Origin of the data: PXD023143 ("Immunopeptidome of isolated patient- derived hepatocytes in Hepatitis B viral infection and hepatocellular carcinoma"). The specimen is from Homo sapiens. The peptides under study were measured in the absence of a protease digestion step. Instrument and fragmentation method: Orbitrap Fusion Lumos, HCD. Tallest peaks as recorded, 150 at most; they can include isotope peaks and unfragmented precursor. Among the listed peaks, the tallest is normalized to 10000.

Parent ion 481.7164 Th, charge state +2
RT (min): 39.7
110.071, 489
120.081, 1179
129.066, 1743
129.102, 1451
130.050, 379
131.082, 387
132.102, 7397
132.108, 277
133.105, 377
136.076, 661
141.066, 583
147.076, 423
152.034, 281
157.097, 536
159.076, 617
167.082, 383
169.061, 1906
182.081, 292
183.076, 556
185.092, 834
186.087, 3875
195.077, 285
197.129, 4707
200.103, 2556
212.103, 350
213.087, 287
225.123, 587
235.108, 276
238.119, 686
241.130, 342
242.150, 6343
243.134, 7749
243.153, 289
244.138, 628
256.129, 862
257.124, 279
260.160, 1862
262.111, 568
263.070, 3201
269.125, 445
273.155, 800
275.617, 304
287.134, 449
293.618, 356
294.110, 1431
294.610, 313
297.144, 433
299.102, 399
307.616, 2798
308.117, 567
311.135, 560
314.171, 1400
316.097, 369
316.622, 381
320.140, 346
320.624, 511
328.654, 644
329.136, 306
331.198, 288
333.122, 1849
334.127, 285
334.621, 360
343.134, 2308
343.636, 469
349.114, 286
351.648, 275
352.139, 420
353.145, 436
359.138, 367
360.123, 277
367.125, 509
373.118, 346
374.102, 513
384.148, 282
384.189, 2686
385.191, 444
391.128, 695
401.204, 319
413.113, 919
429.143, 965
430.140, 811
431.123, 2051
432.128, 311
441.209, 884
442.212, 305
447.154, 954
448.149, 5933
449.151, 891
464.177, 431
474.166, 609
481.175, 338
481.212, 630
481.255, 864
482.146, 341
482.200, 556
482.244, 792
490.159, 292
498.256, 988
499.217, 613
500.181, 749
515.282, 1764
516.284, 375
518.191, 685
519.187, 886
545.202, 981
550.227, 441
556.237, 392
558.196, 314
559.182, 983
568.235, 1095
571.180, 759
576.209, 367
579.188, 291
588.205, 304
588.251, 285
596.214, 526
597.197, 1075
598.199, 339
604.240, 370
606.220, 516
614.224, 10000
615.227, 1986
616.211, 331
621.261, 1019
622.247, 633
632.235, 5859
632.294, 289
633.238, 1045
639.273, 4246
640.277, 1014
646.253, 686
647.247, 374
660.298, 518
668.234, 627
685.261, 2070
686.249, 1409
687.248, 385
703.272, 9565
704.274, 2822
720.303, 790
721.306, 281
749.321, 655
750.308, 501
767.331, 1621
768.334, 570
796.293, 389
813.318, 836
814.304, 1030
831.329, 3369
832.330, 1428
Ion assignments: 132.10 is y1+ | 260.16 is y2+ | 331.20 is y3+ | 515.28 is y5+ | 186.09 is b2+ | 333.12 is b3+ | 448.15 is b4+ | 545.20 is b5+ | 632.24 is b6+ | 703.27 is b7+ | 831.33 is b8+ | 242.15 is y2-H2O+ | 243.13 is y2-NH3+ | 314.17 is y3-NH3+ | 401.20 is y4-NH3+ | 498.26 is y5-NH3+ | 169.06 is b2-NH3+ | 269.13 is b3-CH4SO+ | 316.10 is b3-NH3+ | 384.15 is b4-CH4SO+ | 430.14 is b4-H2O+ | 431.12 is b4-NH3+ | 568.24 is b6-CH4SO+ | 614.22 is b6-H2O+ | 639.27 is b7-CH4SO+ | 685.26 is b7-H2O+ | 686.25 is b7-NH3+ | 767.33 is b8-CH4SO+ | 813.32 is b8-H2O+ | 814.30 is b8-NH3+ | 604.24 is a6+ | 131.08 is int SA-CO | 141.07 is int SA-H2O | 157.10 is int PS-CO | 159.08 is int SA | 167.08 is int PS-H2O | 185.09 is int PS | 200.10 is int AQ | 213.09 is int DP | 238.12 is int PSA-H2O | 256.13 is int PSA | 263.07 is int M[Oxidation]D | 287.13 is int SAQ | 360.12 is int M[Oxidation]DP | 384.19 is int PSAQ | 391.13 is int QM[Oxidation]D | 447.15 is int M[Oxidation]DPS | 133.11 is y1+ 13C | 243.15 is y2-H2O+ 13C | 244.14 is y2-NH3+ 13C | 334.13 is b3+ 13C | 385.19 is int PSAQ 13C | 432.13 is b4-NH3+ 13C | 449.15 is b4+ 13C | 516.28 is y5+ 13C | 615.23 is b6-H2O+ 13C | 633.24 is b6+ 13C | 640.28 is b7-CH4SO+ 13C | 687.25 is b7-NH3+ 13C | 704.27 is b7+ 13C | 768.33 is b8-CH4SO+ 13C | 832.33 is b8+ 13C
ID: GQM[Oxidation]DPSAQI
Estimated probability: 99%
Could also be: none found
Mods: oxidation on M3 | Molecular formula: C38H63N11O16S | Mass error: +0.8 ppm | Matched intensity: 68% | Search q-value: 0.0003 | Source protein: Integrator complex subunit 1 (INTS1, Q8N201) | Observed mass: 961.418 Da